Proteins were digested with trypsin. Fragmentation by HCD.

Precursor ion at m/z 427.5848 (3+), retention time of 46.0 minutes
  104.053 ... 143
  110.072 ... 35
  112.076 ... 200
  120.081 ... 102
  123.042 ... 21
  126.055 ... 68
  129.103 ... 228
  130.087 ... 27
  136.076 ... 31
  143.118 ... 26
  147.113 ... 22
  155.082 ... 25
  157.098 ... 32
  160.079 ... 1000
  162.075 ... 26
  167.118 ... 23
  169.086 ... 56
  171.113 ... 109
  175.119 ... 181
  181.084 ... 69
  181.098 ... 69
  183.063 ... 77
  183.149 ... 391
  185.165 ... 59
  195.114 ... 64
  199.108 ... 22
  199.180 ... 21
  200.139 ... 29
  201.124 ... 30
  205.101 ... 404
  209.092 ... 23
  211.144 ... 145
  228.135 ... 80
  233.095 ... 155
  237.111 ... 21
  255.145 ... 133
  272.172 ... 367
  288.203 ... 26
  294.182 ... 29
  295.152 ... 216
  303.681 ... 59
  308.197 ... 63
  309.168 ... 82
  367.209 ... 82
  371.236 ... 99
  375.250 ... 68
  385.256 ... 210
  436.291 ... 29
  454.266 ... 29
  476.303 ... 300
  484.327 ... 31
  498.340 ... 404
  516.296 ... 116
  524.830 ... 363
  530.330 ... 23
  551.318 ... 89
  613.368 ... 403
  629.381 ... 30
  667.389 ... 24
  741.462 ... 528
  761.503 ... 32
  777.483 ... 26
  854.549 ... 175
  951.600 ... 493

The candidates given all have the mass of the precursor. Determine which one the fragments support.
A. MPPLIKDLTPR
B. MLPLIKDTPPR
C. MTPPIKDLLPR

Answer: C
Match counts for b and y ions: 2 for A, 2 for B and 12 for C.

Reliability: 0.99
Fragment ions:
741.462	y6
951.600	y8
205.101	a2
498.340	y4
613.368	y5
183.149	internal PI-CO
272.172	y2
524.830	y9^2
476.303	y8^2
385.256	y3
175.119	y1
854.549	y7
233.095	b2
211.144	internal PI
104.053	imm. M
255.145	y2-NH3
171.113	internal TP-CO
371.236	y6^2
551.318	internal PPIKD
181.098	internal TP-H2O
195.114	internal PP
308.197	internal PPI
436.291	internal PPIK
454.266	internal PIKD
167.118	internal PP-CO
199.108	internal TP